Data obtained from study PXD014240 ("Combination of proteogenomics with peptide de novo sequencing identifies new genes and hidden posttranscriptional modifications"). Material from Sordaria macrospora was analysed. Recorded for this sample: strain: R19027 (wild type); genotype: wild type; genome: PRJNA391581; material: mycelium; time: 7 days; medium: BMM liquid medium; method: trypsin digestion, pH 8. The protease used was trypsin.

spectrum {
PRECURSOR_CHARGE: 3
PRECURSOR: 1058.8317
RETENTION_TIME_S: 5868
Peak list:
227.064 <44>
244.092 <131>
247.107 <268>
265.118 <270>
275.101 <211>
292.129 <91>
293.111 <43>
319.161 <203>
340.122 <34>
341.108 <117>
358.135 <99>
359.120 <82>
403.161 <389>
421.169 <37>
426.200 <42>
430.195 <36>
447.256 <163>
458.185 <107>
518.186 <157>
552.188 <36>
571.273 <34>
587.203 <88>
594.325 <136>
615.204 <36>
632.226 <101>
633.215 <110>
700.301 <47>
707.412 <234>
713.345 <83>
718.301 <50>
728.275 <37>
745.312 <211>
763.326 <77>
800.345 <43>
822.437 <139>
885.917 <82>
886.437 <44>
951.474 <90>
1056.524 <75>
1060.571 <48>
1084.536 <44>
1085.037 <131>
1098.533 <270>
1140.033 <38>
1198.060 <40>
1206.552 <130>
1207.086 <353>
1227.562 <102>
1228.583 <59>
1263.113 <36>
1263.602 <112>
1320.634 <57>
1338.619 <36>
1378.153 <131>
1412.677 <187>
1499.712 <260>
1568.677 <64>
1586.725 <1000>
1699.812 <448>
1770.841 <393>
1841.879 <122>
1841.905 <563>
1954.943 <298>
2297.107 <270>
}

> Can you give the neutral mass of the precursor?
The calculation (m/z − 1.00728) × 3 returns 3173.473 Da.

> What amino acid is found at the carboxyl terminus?
Lysine, written K.

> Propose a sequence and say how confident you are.
EYQDNIDEGGVIAALSSGQEFEDLFKGDK (confidence 0.99)

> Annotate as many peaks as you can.
319.161 -> y3 | 447.256 -> y4 | 594.325 -> y5 | 707.412 -> y6 | 822.437 -> y7 | 951.474 -> y8 | 1098.533 -> y9 | 1227.562 -> y10 | 1412.677 -> y12 | 1499.712 -> y13 | 1586.725 -> y14 | 1699.812 -> y15 | 1770.841 -> y16 | 885.917 -> y16^2 | 1841.879 -> y17 | 1954.943 -> y18 | 1084.536 -> y21^2 | 2297.107 -> y22 | 1206.552 -> y23^2 | 1263.113 -> y24^2 | 293.111 -> b2 | 421.169 -> b3 | 763.326 -> b6 | 1338.619 -> y11-NH3 | 1198.060 -> y23-NH3^2 | 275.101 -> b2-H2O | 403.161 -> b3-H2O | 518.186 -> b4-H2O | 632.226 -> b5-H2O | 633.215 -> b5-NH3 | 745.312 -> b6-H2O | 265.118 -> a2 | 244.092 -> internal QD | 292.129 -> internal YQ | 358.135 -> internal QDN | 359.120 -> internal DEGG | 458.185 -> internal DNID

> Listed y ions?
y3, y4, y5, y6, y7, y8, y9, y10, y12, y13, y14, y15, y16, y17, y18, y21, y22, y23 and y24.